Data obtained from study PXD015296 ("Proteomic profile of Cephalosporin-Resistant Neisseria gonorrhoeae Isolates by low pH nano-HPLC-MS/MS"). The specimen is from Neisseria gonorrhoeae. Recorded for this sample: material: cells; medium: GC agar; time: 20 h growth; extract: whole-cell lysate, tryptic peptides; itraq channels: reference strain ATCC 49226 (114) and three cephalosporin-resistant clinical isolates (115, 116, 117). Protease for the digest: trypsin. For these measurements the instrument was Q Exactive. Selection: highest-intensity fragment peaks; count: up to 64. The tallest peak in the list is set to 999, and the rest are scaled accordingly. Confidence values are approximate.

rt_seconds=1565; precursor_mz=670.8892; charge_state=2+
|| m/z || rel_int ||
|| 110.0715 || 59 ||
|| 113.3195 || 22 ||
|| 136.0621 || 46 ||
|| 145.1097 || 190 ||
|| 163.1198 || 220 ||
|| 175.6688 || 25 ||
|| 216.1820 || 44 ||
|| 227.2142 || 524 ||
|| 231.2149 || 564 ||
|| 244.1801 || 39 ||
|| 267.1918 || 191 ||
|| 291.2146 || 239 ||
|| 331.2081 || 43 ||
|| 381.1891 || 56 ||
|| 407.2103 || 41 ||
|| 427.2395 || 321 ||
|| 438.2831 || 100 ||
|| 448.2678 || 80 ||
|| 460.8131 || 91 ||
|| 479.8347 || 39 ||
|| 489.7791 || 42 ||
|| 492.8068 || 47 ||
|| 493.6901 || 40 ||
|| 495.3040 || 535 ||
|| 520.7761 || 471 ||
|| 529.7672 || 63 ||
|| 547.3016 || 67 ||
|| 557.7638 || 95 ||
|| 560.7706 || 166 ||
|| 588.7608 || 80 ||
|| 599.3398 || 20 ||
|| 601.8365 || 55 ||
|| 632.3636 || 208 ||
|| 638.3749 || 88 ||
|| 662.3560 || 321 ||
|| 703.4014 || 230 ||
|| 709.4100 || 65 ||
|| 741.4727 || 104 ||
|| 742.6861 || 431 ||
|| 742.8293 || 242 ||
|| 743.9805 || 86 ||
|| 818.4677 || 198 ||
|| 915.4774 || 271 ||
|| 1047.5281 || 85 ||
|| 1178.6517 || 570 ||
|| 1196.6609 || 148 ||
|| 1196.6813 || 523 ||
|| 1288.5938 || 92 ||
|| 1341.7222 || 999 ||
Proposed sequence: unassigned
Measured neutral mass: 1339.764 Da